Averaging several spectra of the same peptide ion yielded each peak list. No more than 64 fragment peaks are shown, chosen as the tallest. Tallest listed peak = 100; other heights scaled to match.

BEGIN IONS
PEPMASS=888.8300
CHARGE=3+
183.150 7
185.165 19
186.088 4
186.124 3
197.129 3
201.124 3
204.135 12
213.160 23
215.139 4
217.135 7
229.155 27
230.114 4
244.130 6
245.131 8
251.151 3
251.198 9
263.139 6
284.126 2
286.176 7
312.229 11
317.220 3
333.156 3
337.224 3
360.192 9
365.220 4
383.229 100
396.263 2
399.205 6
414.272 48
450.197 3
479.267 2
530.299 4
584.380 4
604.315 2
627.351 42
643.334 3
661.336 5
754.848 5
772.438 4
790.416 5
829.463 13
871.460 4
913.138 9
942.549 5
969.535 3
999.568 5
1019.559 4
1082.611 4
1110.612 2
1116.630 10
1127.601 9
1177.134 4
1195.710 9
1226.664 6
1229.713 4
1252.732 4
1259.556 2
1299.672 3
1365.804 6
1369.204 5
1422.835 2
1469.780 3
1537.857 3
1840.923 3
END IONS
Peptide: VIVVTDGERILGLGDQGIGGMGIPIGK
Match confidence: 0.99
Modifications: none
Theoretical neutral mass: 2663.4680 Da
Explained intensity: 40%
Backbone bonds with an ion: 18 of 26
Protein: NAD-dependent malic enzyme (maeA, P26616)
Protein positions: 149-175
Species: Escherichia coli
Annotated peaks: 204.135: y2 +GK, 317.220: y3 +I, 414.272: y4 +P, 584.380: y6 +GI, 772.438: y8 +GM, 829.463: y9 +G, 942.549: y10 +I, 999.568: y11 +G, 1299.672: y14 +GDQ, 1469.780: y16 +GL, 1019.559: y21(2+), 1177.134: y24(2+) +VTD, 1226.664: y25(2+) +V, 213.160: b2 +VI, 312.229: b3 +V, 969.535: b9, 1082.611: b10 +I, 1195.710: b11 +L, 1252.732: b12 +G, 1365.804: b13 +L, 1422.835: b14 +G, 1537.857: b15 +D, 186.124: y2-H2O, 396.263: y4-H2O, 1110.612: y12-NH3, 185.165: a2, 186.088: int(QG), 201.124: int(VT), 399.205: int(MGIP)

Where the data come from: This one is from Escherichia coli. Which fragmentation method? HCD.